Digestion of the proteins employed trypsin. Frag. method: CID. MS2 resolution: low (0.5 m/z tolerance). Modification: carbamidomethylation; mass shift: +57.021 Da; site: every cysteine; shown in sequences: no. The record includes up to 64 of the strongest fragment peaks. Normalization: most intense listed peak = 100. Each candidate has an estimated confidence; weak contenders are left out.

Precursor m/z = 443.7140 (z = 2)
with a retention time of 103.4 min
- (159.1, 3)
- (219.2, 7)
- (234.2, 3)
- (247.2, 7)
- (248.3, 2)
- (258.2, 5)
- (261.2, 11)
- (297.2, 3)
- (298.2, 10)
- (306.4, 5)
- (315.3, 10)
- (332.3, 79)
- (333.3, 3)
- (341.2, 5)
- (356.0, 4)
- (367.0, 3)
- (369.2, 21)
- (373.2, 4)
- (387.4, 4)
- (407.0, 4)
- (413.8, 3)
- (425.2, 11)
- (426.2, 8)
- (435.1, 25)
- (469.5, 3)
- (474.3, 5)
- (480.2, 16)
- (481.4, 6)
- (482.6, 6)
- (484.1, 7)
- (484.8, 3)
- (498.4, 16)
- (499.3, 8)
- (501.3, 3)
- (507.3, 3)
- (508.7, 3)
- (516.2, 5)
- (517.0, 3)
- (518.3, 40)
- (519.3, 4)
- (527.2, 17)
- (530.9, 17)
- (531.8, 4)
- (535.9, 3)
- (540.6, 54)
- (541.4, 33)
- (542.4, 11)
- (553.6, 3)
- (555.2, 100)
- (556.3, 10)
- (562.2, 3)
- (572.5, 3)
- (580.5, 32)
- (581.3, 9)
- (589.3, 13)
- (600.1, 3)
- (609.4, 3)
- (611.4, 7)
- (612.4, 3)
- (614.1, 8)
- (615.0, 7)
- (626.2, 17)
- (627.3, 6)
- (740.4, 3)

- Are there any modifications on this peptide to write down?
  Yes (cyclisation to pyroglutamate on the N-terminus).

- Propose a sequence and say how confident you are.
  [Gln->pyro-Glu]-QWAWANK
Match probability: 0.98

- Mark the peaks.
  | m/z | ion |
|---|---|
| 159.1 | imm(W) |
| 261.2 | y2 |
| 298.2 | b2 |
| 315.3 | y3-NH3 |
| 332.3 | y3 |
| 341.2 | a3 |
| 369.2 | b3 |
| 501.3 | y4-NH3 |
| 518.3 | y4 |
| 519.3 | y4 13C |
| 555.2 | b4 |
| 556.3 | b4 13C |
| 589.3 | y5 |
| 626.2 | b5 |
| 627.3 | b5 13C |
| 740.4 | b6 |